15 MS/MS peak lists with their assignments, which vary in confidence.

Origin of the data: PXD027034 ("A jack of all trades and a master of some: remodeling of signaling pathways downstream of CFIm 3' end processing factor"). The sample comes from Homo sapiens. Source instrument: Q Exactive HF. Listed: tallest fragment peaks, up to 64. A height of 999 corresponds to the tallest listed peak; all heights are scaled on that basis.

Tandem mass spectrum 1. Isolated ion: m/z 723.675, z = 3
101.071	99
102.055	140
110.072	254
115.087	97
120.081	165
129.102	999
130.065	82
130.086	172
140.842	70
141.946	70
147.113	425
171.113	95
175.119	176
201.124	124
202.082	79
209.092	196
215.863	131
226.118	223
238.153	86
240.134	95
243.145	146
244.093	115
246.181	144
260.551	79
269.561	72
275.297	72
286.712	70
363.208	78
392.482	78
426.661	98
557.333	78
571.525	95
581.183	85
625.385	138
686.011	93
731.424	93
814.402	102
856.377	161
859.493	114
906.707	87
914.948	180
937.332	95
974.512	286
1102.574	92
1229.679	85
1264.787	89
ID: NKSNES[+79.9663]VDIQDQEEKVVK
Estimated probability: 65%
Runners-up: NKS[+79.9663]NESVDIQDQEEKVVK, 35%
Protein: Telomere-associated protein RIF1 (RIF1, Q5UIP0)
Observed mass: 2168.003 Da
Peak identities (best match):
m/z 147.113: y1
m/z 246.181: y2
m/z 731.424: y6
m/z 859.493: y7
m/z 974.512: y8
m/z 1102.574: y9
m/z 243.145: b2
m/z 129.102: y1-H2O
m/z 130.086: y1-NH3
m/z 814.402: y14-H3PO4 2+
m/z 914.948: y16-H3PO4 2+
m/z 226.118: b2-NH3
m/z 856.377: b8-H3PO4
m/z 937.332: b8-NH3
m/z 101.071: immonium Q
m/z 102.055: immonium E

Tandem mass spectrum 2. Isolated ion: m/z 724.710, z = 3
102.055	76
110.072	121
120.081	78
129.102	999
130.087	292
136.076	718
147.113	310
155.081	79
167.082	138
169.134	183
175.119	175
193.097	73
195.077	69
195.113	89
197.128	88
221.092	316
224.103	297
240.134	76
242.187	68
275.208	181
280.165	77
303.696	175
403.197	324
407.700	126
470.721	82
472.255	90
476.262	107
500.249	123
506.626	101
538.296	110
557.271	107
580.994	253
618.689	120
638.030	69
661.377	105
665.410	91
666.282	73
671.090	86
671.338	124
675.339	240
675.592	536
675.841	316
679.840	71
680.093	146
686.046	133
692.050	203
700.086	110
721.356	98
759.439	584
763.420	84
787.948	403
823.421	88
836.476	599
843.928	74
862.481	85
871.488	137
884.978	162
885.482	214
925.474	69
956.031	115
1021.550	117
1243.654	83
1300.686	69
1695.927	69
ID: YGLS[+79.9663]PGPVTESTRPVYLKK
Estimated probability: 99%
Modifications: phosphorylation on S4
Matched intensity: 48%
Protein: Inner nuclear membrane protein Man1 (LEMD3, Q9Y2U8)
Observed mass: 2171.108 Da
Peak identities:
m/z 147.113: y1
m/z 275.208: y2
m/z 661.377: y11 2+
m/z 759.439: y13 2+
m/z 787.948: y14 2+
m/z 836.476: y15 2+
m/z 221.092: b2
m/z 129.102: y1-H2O
m/z 130.087: y1-NH3
m/z 956.031: y18-H3PO4 2+
m/z 403.197: b4-H3PO4
m/z 500.249: b5-H3PO4
m/z 557.271: b6-H3PO4
m/z 843.928: b16-H3PO4 2+
m/z 193.097: a2
m/z 692.050: precursor-H3PO4 3+
m/z 102.055: immonium E
m/z 136.076: immonium Y

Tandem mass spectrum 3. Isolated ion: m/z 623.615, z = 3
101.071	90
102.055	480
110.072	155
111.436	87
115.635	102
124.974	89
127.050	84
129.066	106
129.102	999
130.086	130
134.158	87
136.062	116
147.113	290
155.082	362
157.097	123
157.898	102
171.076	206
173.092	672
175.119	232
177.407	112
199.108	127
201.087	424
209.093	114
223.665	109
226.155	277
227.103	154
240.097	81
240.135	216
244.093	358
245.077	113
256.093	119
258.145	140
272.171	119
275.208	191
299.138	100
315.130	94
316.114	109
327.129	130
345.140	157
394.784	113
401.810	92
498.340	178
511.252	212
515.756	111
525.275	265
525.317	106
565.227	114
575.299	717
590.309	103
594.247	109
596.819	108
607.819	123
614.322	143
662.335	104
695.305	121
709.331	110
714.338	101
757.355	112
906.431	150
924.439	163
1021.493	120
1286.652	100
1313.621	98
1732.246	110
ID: unknown
Observed mass: 1867.823 Da

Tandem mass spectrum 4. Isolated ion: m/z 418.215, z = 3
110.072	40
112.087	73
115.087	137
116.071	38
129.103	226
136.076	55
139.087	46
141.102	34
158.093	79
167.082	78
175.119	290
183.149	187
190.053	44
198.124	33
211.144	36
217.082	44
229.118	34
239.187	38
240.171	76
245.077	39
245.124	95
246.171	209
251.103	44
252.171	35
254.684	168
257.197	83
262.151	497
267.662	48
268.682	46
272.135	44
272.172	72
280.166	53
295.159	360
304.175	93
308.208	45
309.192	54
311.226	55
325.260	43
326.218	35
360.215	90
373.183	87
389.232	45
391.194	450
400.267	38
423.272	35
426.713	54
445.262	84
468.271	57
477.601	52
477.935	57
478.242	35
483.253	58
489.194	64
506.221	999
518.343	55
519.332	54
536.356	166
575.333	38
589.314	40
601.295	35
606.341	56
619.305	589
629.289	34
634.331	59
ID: no confident match
Observed mass: 1251.623 Da

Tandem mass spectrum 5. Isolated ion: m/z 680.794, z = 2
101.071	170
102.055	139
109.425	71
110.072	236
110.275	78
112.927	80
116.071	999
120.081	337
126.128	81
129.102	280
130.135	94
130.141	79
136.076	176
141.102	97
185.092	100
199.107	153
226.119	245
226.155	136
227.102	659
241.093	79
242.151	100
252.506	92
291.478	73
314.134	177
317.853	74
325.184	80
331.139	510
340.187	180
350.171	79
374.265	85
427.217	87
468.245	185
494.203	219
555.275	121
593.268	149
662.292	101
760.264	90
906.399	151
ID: NFS[+79.9663]YVSPELQP
Estimated probability: 95%
Modifications: phosphorylation on S3
Matched intensity: 69%
Protein: Protein kinase C eta type (PRKCH, P24723)
Observed mass: 1359.573 Da
Peak identities:
m/z 116.071: y1
m/z 226.119: y2-H2O
m/z 227.102: y2-NH3
m/z 340.187: y3-NH3
m/z 468.245: y4-H2O
m/z 331.139: b3-H3PO4
m/z 494.203: b4-H3PO4
m/z 593.268: b5-H3PO4
m/z 760.264: b6-H2O
m/z 906.399: b8-H3PO4
m/z 185.092: internal-SP
m/z 242.151: internal-LQ
m/z 314.134: internal-SPE
m/z 350.171: internal-YVS
m/z 427.217: internal-SPEL
m/z 101.071: immonium Q
m/z 102.055: immonium E
m/z 120.081: immonium F
m/z 136.076: immonium Y

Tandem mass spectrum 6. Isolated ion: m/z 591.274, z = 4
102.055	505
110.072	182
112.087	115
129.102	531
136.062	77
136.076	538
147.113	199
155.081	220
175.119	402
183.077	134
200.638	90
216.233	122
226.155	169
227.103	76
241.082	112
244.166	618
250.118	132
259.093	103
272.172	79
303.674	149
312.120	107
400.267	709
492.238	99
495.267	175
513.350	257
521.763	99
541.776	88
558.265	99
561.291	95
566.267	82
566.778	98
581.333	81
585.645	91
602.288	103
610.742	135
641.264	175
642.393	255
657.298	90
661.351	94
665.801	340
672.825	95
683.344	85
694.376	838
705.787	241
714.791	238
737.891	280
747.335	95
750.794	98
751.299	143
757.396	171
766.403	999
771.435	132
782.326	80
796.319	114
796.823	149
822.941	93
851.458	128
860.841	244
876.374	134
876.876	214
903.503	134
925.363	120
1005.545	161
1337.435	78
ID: no reliable match
Observed mass: 2361.067 Da

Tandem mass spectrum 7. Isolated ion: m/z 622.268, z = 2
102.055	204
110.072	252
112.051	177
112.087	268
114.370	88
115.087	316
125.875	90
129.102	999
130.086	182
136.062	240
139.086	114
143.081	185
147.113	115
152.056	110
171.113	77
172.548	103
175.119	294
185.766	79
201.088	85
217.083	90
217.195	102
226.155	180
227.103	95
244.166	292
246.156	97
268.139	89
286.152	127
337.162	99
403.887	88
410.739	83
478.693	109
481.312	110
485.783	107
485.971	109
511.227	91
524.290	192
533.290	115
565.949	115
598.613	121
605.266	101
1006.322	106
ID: unidentified
Observed mass: 1242.521 Da

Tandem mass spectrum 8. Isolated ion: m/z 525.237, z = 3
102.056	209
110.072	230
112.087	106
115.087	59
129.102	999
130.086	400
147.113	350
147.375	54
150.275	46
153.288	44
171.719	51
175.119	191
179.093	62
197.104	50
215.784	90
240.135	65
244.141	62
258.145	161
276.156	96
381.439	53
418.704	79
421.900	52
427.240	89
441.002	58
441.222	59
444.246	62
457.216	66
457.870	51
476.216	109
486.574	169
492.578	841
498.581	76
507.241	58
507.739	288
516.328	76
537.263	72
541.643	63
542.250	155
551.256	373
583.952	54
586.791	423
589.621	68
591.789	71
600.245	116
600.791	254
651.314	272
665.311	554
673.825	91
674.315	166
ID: unknown
Observed mass: 1572.689 Da

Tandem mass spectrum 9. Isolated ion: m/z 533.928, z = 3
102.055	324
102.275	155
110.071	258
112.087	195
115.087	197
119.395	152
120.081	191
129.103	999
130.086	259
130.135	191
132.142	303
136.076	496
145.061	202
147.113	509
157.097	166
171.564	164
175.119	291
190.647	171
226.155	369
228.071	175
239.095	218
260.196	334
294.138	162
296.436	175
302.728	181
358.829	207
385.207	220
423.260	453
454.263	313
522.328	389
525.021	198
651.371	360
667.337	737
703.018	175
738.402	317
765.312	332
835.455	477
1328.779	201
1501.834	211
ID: SGS[+79.9663]PKLDPSEVYLK
Estimated probability: 95%
Runners-up: S[+79.9663]GSPKLDPSEVYLK, 5%
Modifications: phosphorylation on S3
Matched intensity: 60%
Protein: Membrane-associated guanylate kinase, WW and PDZ domain-containing protein 3 (MAGI3, Q5TCQ9)
Observed mass: 1598.762 Da
Peak identities (best match):
m/z 147.113: y1
m/z 260.196: y2
m/z 423.260: y3
m/z 522.328: y4
m/z 651.371: y5
m/z 738.402: y6
m/z 835.455: y7
m/z 145.061: b2
m/z 765.312: b7
m/z 129.103: y1-H2O
m/z 130.086: y1-NH3
m/z 667.337: b7-H3PO4
m/z 226.155: internal-PK
m/z 454.263: internal-PKLD
m/z 102.055: immonium E
m/z 136.076: immonium Y

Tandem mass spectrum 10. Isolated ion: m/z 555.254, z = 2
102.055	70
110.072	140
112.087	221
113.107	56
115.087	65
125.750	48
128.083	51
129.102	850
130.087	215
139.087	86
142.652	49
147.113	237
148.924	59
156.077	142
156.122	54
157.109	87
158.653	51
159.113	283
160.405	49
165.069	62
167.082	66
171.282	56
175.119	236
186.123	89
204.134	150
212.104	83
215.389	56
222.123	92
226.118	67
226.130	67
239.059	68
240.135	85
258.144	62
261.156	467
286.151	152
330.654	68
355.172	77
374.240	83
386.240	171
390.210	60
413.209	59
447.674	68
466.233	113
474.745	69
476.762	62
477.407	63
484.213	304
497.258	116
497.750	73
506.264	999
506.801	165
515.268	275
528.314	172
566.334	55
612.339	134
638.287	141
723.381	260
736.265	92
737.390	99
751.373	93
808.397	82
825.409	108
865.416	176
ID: unknown
Observed mass: 1108.493 Da

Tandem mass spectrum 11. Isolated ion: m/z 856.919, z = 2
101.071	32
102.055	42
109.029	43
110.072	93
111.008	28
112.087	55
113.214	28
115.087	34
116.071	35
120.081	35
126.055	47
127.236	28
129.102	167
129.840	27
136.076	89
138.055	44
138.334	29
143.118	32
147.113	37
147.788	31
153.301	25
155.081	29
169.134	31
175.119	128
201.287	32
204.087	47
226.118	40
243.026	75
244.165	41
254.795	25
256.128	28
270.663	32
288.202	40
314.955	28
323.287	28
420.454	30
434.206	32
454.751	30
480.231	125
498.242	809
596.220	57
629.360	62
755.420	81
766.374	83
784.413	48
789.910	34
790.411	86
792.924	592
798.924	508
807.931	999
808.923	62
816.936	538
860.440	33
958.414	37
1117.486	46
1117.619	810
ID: no reliable match
Observed mass: 1711.823 Da

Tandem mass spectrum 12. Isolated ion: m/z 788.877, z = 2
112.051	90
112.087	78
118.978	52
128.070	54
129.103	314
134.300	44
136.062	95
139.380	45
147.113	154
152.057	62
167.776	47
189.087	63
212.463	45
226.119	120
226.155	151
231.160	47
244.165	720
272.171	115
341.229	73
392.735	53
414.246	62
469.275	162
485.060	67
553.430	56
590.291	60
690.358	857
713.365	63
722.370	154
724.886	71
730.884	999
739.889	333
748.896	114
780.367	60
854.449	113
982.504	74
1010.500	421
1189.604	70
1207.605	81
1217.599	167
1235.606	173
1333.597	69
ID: none found
Observed mass: 1575.739 Da

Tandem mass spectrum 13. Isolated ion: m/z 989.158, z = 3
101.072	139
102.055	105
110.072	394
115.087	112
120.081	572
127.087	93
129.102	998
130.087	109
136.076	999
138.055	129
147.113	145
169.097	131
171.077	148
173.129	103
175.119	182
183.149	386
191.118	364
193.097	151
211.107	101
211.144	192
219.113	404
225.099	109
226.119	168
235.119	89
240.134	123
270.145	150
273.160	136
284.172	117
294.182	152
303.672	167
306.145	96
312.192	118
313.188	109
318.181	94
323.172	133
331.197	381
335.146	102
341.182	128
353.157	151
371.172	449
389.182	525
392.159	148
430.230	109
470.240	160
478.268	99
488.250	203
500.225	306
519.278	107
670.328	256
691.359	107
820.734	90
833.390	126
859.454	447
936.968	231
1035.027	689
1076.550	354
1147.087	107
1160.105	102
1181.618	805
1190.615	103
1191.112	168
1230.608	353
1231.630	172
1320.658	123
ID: no confident match
Observed mass: 2964.452 Da

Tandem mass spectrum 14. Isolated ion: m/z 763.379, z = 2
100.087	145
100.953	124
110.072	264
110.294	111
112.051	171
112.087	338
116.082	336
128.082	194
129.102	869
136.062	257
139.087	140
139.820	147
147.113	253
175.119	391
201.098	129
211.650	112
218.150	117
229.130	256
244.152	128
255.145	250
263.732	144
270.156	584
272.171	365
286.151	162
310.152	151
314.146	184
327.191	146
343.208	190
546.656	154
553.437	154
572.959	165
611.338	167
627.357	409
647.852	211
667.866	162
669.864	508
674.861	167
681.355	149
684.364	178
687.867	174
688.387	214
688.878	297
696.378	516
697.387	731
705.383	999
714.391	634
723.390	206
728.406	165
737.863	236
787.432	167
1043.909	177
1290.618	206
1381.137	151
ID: unassigned
Observed mass: 1524.743 Da

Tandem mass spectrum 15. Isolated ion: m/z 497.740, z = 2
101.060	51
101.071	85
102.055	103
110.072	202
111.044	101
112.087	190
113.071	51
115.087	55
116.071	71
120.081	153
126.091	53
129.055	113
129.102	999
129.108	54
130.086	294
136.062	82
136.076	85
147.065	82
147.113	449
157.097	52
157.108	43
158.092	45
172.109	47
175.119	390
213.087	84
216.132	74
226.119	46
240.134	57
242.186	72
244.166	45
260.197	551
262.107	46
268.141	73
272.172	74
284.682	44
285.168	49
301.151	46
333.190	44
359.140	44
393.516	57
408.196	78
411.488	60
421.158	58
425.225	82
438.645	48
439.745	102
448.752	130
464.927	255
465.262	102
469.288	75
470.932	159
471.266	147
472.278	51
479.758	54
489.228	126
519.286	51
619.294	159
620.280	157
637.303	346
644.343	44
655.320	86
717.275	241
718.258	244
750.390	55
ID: QRS[+79.9663]APDLK
Estimated probability: 99%
Modifications: phosphorylation on S3
Matched intensity: 51%
Protein: Kinesin-like protein KIF1C (KIF1C, O43896)
Observed mass: 993.465 Da
Peak identities:
m/z 147.113: y1
m/z 260.197: y2
m/z 472.278: y4
m/z 285.168: b2
m/z 262.107: b4 2+
m/z 129.102: y1-H2O
m/z 130.086: y1-NH3
m/z 242.186: y2-H2O
m/z 268.141: b2-NH3
m/z 425.225: b4-H3PO4
m/z 637.303: b6-H3PO4
m/z 717.275: b6-H2O
m/z 718.258: b6-NH3
m/z 359.140: b6-H2O 2+
m/z 750.390: b7-H3PO4
m/z 101.071: a1
m/z 448.752: precursor-H3PO4 2+
m/z 489.228: precursor-NH3 2+
m/z 112.087: immonium R-NH3